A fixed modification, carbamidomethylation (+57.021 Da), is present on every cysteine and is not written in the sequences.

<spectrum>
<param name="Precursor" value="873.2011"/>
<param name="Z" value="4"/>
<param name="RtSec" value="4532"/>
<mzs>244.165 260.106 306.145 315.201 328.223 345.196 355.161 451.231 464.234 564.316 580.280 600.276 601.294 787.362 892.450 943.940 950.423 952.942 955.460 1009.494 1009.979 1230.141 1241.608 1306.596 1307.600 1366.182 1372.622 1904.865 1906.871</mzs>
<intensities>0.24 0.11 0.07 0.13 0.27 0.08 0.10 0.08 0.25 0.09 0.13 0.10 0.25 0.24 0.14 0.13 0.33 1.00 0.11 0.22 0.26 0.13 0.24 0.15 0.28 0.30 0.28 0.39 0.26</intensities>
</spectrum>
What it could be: {"TLLSFAQGDVLTLLIPEEKDGWLYGEHDTTK": "90%"}
Modifications: none | Formula: C159H245N37O51 | Theoretical neutral mass: 3488.7715 Da | Error: +1.1 ppm | Bonds covered: 8 of 30 | Protein match: BAR/IMD domain-containing adapter protein 2-like 1 (Baiap2l1, Q9DBJ3) | Location: 358-388 | Species: Mus musculus | Order not fixed by the main ion series: T1-L3, S4-L14, P16-D20, G21-L23, G25-E26, D28-K31
Labelled peaks:
internal-SFA	306.15
b3	328.22
y4	464.23
y5	601.29
y7	787.36
y16-H2O++	943.94
y8	950.42
y16++	952.94
y17++	1009.49
y11	1306.60
y16	1904.87

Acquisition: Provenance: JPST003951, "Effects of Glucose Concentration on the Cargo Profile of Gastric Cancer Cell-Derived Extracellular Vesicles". Organism: Mus musculus. Experimental condition: strain: GAN-KP gastric cancer cells; material: extracellular vesicles from conditioned medium. The proteins had been digested by trypsin. Spectrometer: Q Exactive.